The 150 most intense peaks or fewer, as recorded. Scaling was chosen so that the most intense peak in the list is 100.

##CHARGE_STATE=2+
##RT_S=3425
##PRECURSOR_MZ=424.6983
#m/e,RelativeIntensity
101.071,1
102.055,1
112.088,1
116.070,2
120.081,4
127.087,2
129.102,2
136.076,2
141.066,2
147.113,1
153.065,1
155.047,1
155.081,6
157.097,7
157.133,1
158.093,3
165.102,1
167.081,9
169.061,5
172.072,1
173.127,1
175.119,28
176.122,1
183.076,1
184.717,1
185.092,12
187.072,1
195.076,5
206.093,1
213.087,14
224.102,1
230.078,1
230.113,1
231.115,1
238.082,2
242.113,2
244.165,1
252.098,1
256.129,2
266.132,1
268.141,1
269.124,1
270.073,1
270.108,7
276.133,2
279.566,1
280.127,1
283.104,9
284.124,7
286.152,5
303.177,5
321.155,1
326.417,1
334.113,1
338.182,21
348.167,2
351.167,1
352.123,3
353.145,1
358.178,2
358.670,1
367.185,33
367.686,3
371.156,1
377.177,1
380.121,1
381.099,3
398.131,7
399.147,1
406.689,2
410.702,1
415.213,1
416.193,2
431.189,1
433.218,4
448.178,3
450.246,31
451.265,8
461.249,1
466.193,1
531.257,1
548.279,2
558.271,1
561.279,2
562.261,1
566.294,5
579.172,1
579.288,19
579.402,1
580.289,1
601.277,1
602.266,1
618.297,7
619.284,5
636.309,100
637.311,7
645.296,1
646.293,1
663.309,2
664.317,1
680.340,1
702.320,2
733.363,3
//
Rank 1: [+27.9949]-SPGEFQR
How sure: moderate
Other candidates: S[+27.9949]PGEFQR [very weak]
Positional isomers that this scan does not fully resolve.
Source protein: Prohibitin-2 (PHB2, P50085)
What each peak is for the first candidate:
636.31 y5
367.19 y6^2+
450.25 y3
175.12 y1
579.29 y4
213.09 b2
185.09 a2
270.11 b3
637.31 y5 isotope
618.30 y5-H2O
284.12 internal PGE
155.08 internal PG
619.28 y5-NH3
303.18 y2
195.08 b2-H2O
169.06 internal GE-H2O
286.15 y2-NH3
120.08 imm F
433.22 y3-NH3
733.36 y6
158.09 y1-NH3
367.69 y6^2+ isotope
276.13 internal FQ
561.28 y4-H2O
242.11 a3
358.18 y6-H2O^2+
127.09 internal PG-CO
102.06 imm E
358.67 y6-NH3^2+
112.09 imm R-NH3
252.10 b3-H2O
399.15 b4
187.07 internal GE
371.16 a4
101.07 imm Q
580.29 y4 isotope
562.26 y4-NH3
176.12 y1 isotope
431.19 internal PGEF

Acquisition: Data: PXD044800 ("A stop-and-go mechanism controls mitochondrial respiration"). The biological material was derived from Saccharomyces cerevisiae. Experimental condition: material: mitochondria. Enzymatic digestion was performed using trypsin. Source instrument: Orbitrap Exploris 480.